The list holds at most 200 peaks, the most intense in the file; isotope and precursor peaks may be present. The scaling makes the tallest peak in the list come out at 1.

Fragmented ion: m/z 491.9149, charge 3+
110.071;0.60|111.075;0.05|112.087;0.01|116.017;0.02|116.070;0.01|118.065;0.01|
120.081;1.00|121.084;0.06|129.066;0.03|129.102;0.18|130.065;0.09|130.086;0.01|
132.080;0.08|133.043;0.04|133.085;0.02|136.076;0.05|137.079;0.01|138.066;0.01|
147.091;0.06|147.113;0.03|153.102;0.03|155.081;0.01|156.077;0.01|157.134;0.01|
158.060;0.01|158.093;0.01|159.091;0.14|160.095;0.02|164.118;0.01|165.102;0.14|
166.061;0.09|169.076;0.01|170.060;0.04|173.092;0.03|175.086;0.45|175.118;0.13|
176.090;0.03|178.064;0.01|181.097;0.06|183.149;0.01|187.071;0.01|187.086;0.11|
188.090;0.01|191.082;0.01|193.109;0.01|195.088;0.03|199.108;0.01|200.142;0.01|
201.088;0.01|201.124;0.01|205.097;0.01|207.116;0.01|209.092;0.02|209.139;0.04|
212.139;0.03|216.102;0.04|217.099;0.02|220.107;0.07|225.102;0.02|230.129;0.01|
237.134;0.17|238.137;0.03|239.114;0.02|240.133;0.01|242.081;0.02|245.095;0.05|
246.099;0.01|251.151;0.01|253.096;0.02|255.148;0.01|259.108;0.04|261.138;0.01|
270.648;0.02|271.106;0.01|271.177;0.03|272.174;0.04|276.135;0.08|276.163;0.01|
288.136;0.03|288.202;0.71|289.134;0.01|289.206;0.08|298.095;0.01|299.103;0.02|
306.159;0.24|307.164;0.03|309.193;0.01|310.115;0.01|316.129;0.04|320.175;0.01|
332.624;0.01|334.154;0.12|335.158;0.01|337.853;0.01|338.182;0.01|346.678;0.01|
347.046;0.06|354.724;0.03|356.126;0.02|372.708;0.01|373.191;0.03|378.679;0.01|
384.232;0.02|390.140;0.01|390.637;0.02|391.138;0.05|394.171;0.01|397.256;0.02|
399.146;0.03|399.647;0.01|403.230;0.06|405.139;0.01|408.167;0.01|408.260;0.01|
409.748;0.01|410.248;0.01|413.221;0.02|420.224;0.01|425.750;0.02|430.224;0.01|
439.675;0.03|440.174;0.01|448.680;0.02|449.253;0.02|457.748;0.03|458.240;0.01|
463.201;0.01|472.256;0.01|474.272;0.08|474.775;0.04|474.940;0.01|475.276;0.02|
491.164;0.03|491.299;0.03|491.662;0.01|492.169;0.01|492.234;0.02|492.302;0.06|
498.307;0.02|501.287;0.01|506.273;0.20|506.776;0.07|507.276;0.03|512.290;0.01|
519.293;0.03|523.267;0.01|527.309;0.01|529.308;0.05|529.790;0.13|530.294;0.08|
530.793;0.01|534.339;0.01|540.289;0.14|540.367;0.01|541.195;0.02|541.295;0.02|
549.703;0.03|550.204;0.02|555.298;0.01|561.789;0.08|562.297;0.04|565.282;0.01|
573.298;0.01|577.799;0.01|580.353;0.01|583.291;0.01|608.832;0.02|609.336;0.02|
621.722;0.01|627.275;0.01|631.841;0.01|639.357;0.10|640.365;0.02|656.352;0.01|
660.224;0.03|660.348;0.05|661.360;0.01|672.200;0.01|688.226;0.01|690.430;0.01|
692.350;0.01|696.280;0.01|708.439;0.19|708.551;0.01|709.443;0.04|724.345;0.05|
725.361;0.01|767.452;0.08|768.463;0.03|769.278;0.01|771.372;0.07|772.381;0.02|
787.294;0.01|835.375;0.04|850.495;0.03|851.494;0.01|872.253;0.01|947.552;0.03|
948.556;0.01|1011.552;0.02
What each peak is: 175.12 y1 +R, 288.20 y2 +I, 403.23 y3 +D, 540.29 y4 +H, 270.65 y4++, 639.36 y5 +V, 767.45 y6 +K, 384.23 y6++, 457.75 y7++ +M[Oxidation], 506.27 y8++ +P, 337.85 y8+++, 334.15 b2 +FW, 463.20 b3 +E, 835.38 b6 +PM[Oxidation]K, 158.09 y1-NH3, 271.18 y2-NH3, 523.27 y4-NH3, 850.50 y7-CH4SO, 425.75 y7-CH4SO++, 474.27 y8-CH4SO++, 561.79 y9-H2O++, 306.16 a2, 209.14 int VH-CO, 217.10 int PM[Oxidation]-CO, 237.13 int VH, 245.10 int PM[Oxidation], 288.14 int WE-CO, 316.13 int WE, 373.19 int PM[Oxidation]K, 472.26 int PM[Oxidation]KV, 724.35 int PM[Oxidation]KVHD, 110.07 immonium H, 112.09 immonium R-NH3, 120.08 immonium F, 159.09 immonium W, 111.08 immonium H isotope, 121.08 immonium F isotope, 160.10 immonium W isotope, 238.14 int VH isotope, 246.10 int PM[Oxidation] isotope, 289.21 y2 isotope, 307.16 a2 isotope, 335.16 b2 isotope, 474.78 y8-CH4SO++ isotope, 475.28 y8-CH4SO++ 2nd isotope, 506.78 y8++ isotope, 507.28 y8++ 2nd isotope, 541.30 y4 isotope, 640.37 y5 isotope, 768.46 y6 isotope, 851.49 y7-CH4SO isotope
Candidate: FWEPM[Oxidation]KVHDIR
Certainty: 99%
PTMs: oxidation on M5
Calculated monoisotopic mass: 1472.7235 Da
Mass error: -0.4 ppm
Explained intensity: 54%
Backbone bonds with an ion: 9 of 10
Neutral mass: 1472.723 Da
Residues the ladder does not order: F1-W2

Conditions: Taxon: Homo sapiens. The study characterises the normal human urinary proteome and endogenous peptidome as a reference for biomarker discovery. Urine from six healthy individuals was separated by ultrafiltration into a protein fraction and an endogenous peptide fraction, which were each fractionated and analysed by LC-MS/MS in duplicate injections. Sample conditions: material: urine; clinical group: healthy; extract: protein fraction (ultrafiltration retentate, digested); fraction: fraction 7-9; method: LC-MS/MS, Q Exactive. Fragmentation technique: HCD.